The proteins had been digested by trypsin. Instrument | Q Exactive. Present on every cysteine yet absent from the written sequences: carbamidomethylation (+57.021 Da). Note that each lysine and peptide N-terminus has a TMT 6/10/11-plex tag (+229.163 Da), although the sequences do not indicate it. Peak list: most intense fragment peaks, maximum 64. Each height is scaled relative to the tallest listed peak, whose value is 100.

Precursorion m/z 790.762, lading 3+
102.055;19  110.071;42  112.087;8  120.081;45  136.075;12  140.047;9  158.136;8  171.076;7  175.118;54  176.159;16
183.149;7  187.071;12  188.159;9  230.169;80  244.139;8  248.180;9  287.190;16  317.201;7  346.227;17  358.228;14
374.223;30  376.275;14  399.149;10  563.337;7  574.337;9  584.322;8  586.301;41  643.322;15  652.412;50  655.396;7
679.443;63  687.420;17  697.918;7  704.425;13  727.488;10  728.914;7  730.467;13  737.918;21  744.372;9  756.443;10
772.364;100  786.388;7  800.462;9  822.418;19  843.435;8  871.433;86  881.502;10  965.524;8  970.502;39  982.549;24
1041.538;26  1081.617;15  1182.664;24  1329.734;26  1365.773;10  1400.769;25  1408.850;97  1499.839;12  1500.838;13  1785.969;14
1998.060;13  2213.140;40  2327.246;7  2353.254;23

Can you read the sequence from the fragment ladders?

Precursor m/z 790.762 at 3+ works out to 2369.264 Da neutral mass.

y ladder (C-terminus first), start = water + proton (19.018):
y1 175.118: +156.100 = R
y3 679.443: +504.325 = tentatively F + K(+229.16), order unknown
y5 881.502: +202.059 = tentatively A + M, or D + S, order unknown
y6 982.549: +101.047 = T
y7 1081.617: +99.068 = V
y8 1182.664: +101.047 = T
y9 1329.734: +147.070 = F
y10 1400.769: +71.035 = A
y11 1499.839: +99.070 = V
MH+ - last y ion: 870.43 = a gap, left open

The b series goes from the N-terminus, and its starting value is a proton (1.007):
b1 287.190: +286.183 = G with the terminal +229.16
b2 374.223: +87.033 = S
b4 586.301: +212.078 = tentatively D + P, order unknown
b5 643.322: +57.021 = G
b6 772.364: +129.042 = E
b7 871.433: +99.069 = V
b8 970.502: +99.069 = V
b9 1041.538: +71.036 = A

The steps fix GS(212.078 Da)GEVVAFTVT(202.059 Da)(504.325 Da)R, where a mass stands for residues that they leave open.

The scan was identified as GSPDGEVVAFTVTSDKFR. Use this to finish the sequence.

PD accounts for the 212.078 gap (calc. 212.080).
SD accounts for the 202.059 gap (calc. 202.059).
K(+229.16)F accounts for the 504.325 gap (calc. 504.326).
The whole peptide comes to 2369.263 Da, against 2369.264 measured.

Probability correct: 99%
Interpreted peaks: y1 +R at 175.118, y3 +KF at 679.443, y5 +SD at 881.502, y6 +T at 982.549, y7 +V at 1081.617, y8 +T at 1182.664, y9 +F at 1329.734, y10 +A at 1400.769, y11 +V at 1499.839, b1 +G at 287.190, b2 +S at 374.223, b4 +PD at 586.301, b5 +G at 643.322, b6 +E at 772.364, b7 +V at 871.433, b8 +V at 970.502, b9 +A at 1041.538, y6-NH3 at 965.524, a2 at 346.227, a6 at 744.372, a7 at 843.435, int GE at 187.071, int PDGE at 399.149, immonium E at 102.055, immonium R-NH3 at 112.087, immonium F at 120.081, cleaved tag at 230.169, y11 M+1 at 1500.838